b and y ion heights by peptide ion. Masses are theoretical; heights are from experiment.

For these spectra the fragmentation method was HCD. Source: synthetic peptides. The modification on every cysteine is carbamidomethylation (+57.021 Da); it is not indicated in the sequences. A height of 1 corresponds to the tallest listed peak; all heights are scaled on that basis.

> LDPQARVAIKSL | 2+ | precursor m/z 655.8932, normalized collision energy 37
mz[132.102] = 0.38 [y1] | mz[219.134] = 0.70 [y2] | mz[229.118] = 0.27 [b2] | mz[347.229] = 0.49 [y3] |
mz[541.838] = 0.95 [y10²⁺] | mz[590.346] = 0.21 [b11²⁺] | mz[681.368] = 0.09 [b6] | mz[786.520] = 0.08 [y7] |
mz[851.473] = 0.71 [b8] | mz[964.557] = 0.58 [b9] | mz[985.615] = 0.22 [y9] | mz[1082.668] = 1.00 [y10] |
mz[1092.652] = 0.18 [b10] | mz[1197.695] = 0.12 [y11]

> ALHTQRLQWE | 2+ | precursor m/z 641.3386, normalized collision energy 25
mz[148.060] = 0.02 [y1] | mz[185.128] = 0.02 [b2] | mz[322.187] = 0.25 [b3] | mz[334.140] = 0.24 [y2] |
mz[410.743] = 0.01 [b7²⁺] | mz[423.235] = 0.05 [b4] | mz[462.198] = 0.03 [y3] | mz[474.772] = 0.30 [b8²⁺] |
mz[549.278] = 1.00 [y8²⁺] | mz[551.294] = 0.02 [b5] | mz[567.812] = 0.36 [b9²⁺] | mz[575.282] = 0.02 [y4] |
mz[605.820] = 0.07 [y9²⁺] | mz[707.395] = 0.05 [b6] | mz[731.383] = 0.06 [y5] | mz[820.479] = 0.08 [b7] |
mz[859.442] = 0.11 [y6] | mz[948.537] = 0.30 [b8] | mz[960.490] = 0.36 [y7] | mz[1097.549] = 0.06 [y8]

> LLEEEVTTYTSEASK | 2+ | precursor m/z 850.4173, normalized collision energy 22
mz[147.113] = 0.04 [y1] | mz[227.175] = 0.33 [b2] | mz[234.145] = 0.08 [y2] | mz[305.182] = 0.09 [y3] |
mz[356.218] = 0.18 [b3] | mz[434.225] = 0.05 [y4] | mz[485.261] = 0.16 [b4] | mz[521.257] = 0.13 [y5] |
mz[543.769] = 0.01 [y10²⁺] | mz[608.291] = 0.01 [y11²⁺] | mz[614.303] = 0.25 [b5] | mz[622.304] = 0.25 [y6] |
mz[672.812] = 0.01 [y12²⁺] | mz[713.372] = 0.34 [b6] | mz[737.333] = 0.17 [y13²⁺] | mz[785.368] = 0.32 [y7] |
mz[793.875] = 0.06 [y14²⁺] | mz[814.419] = 0.12 [b7] | mz[886.415] = 0.39 [y8] | mz[915.467] = 0.05 [b8] |
mz[987.463] = 1.00 [y9] | mz[1078.530] = 0.03 [b9] | mz[1086.531] = 0.44 [y10] | mz[1179.578] = 0.03 [b10] |
mz[1215.574] = 0.27 [y11] | mz[1266.610] = 0.01 [b11] | mz[1344.617] = 0.26 [y12] | mz[1395.653] = 0.01 [b12] |
mz[1466.690] = 0.01 [b13] | mz[1473.659] = 0.27 [y13] | mz[1553.722] = 0.01 [b14] | mz[1586.743] = 0.02 [y14]

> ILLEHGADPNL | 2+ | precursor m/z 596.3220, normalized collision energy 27
mz[132.102] = 0.09 [y1] | mz[227.175] = 0.31 [b2] | mz[246.145] = 0.07 [y2] | mz[340.259] = 0.02 [b3] |
mz[343.198] = 0.41 [y3] | mz[425.227] = 0.04 [b8²⁺] | mz[458.225] = 0.06 [y4] | mz[469.302] = 0.01 [b4] |
mz[473.753] = 0.07 [b9²⁺] | mz[483.238] = 0.01 [y9²⁺] | mz[530.775] = 0.17 [b10²⁺] | mz[539.780] = 0.01 [y10²⁺] |
mz[586.283] = 0.01 [y6] | mz[606.361] = 0.06 [b5] | mz[663.382] = 0.03 [b6] | mz[723.342] = 0.05 [y7] |
mz[734.420] = 0.15 [b7] | mz[849.446] = 1.00 [b8] | mz[852.385] = 0.07 [y8] | mz[946.499] = 0.12 [b9] |
mz[965.469] = 0.35 [y9] | mz[1060.542] = 0.32 [b10] | mz[1078.553] = 0.10 [y10]

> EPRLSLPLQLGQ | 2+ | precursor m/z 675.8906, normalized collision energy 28
mz[147.076] = 0.56 [y1] | mz[204.098] = 0.65 [y2] | mz[317.182] = 0.37 [y3] | mz[348.706] = 0.02 [b6²⁺] |
mz[383.204] = 0.05 [b3] | mz[397.232] = 0.28 [b7²⁺] | mz[445.241] = 0.10 [y4] | mz[453.774] = 0.15 [b8²⁺] |
mz[496.288] = 0.04 [b4] | mz[517.803] = 0.51 [b9²⁺] | mz[558.325] = 0.03 [y5] | mz[574.345] = 0.20 [b10²⁺] |
mz[583.320] = 0.08 [b5] | mz[602.856] = 0.15 [b11²⁺] | mz[655.377] = 0.43 [y6] | mz[696.404] = 0.93 [b6] |
mz[768.461] = 0.03 [y7] | mz[793.457] = 0.03 [b7] | mz[855.493] = 0.03 [y8] | mz[906.541] = 0.65 [b8] |
mz[1034.599] = 1.00 [b9] | mz[1147.683] = 0.30 [b10] | mz[1204.705] = 0.25 [b11]